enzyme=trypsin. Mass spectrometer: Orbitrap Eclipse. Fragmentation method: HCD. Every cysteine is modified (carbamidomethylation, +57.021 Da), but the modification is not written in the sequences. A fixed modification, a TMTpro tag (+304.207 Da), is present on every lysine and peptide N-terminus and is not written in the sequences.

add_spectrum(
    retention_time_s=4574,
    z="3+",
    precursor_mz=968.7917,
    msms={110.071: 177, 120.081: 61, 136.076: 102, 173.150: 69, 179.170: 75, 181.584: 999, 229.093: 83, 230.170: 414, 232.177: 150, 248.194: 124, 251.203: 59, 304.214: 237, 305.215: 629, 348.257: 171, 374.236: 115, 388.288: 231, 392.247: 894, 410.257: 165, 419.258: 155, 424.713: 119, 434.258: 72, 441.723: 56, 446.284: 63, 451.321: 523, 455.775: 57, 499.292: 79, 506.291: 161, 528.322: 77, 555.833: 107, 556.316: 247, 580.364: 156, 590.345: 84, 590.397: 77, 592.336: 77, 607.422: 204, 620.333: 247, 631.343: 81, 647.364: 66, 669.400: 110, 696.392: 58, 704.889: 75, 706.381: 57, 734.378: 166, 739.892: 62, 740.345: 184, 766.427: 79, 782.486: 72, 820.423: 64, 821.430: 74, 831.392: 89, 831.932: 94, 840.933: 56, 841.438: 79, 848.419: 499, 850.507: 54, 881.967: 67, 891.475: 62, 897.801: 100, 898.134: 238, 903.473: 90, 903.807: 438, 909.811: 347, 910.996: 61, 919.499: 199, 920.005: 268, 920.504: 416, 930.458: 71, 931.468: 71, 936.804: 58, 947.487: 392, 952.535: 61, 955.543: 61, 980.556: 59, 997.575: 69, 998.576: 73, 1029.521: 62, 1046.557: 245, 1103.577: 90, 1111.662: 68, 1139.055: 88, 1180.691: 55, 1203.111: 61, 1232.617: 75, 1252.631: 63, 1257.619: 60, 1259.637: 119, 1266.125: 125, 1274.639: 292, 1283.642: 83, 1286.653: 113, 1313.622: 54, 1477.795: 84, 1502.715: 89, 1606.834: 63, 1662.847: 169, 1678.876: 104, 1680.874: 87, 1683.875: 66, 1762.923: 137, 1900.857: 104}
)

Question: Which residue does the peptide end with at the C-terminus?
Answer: Lysine (K).

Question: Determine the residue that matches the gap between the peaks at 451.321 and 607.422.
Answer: The gap comes to 156.101. The residue that fits is arginine (R), residue mass 156.101.

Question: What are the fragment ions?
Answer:
451.321 → y1
607.422 → y2
304.214 → y2²⁺
850.507 → y4
997.575 → y5
499.292 → y5²⁺
555.833 → y6²⁺
392.247 → b1
506.291 → b2
620.333 → b3
734.378 → b4
848.419 → b5
947.487 → b6
1046.557 → b7
1103.577 → b8
1232.617 → b9
590.397 → y2-NH3
980.556 → y5-NH3
590.345 → y7-H3PO4²⁺
647.364 → y8-H3PO4²⁺
831.392 → b5-NH3
930.458 → b6-NH3
1029.521 → b7-NH3
592.336 → a3
706.381 → a4
820.423 → a5
919.499 → a6
120.081 → imm(F)
305.215 → cleaved tag
931.468 → b6-NH3+i
998.576 → y5+i

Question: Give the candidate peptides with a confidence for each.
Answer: SNNNNVVGES(ph)NNS(ph)LFQDRK, high, 99%

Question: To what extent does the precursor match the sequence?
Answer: Calculated m/z: 968.7893; error: +2.5 ppm.